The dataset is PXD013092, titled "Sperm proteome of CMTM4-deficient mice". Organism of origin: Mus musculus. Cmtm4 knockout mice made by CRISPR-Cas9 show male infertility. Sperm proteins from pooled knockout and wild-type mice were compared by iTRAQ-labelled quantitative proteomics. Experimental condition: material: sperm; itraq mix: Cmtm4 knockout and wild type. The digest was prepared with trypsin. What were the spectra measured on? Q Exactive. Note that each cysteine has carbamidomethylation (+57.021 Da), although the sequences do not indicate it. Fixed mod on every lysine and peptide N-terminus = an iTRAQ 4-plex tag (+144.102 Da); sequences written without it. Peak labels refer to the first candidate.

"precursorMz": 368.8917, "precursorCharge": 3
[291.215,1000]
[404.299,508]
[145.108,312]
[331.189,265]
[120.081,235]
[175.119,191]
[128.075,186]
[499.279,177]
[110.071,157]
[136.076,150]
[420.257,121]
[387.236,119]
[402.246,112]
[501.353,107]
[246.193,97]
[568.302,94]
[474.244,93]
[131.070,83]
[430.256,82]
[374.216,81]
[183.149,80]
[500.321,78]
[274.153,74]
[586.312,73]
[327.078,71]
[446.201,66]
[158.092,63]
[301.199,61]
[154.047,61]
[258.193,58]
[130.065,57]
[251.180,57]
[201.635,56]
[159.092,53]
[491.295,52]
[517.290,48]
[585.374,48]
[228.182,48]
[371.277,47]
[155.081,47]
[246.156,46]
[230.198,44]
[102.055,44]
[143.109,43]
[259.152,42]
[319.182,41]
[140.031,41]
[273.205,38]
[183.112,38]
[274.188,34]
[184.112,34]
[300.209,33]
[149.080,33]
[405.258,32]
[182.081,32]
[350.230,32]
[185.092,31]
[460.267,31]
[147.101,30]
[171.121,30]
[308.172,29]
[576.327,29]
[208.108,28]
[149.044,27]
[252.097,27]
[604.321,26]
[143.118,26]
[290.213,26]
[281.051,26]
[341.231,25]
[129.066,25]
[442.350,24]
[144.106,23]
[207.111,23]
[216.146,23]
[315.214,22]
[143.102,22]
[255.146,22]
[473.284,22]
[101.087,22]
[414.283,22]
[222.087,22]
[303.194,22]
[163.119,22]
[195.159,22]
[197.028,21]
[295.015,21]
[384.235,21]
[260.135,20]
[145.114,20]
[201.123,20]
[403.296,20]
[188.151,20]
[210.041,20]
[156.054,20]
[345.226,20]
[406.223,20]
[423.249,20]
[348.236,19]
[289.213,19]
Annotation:
ion	m/z
y1	291.215
y2	404.299
tag ion	145.108
b1	331.189
b3-H2O	499.279
y3	501.353
b2	430.256
b4-H2O	586.312
y3(2+)	251.180
Imm-W	159.092
b3	517.290
y1-H2O	273.205
y1-NH3	274.188
a4	576.327
b4	604.321
a1	303.194
Proposed sequence: WVSSPLK (confidence 98%)
Theoretical neutral mass: 1103.6583 Da
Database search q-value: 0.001
Order not fixed by the main ion series: none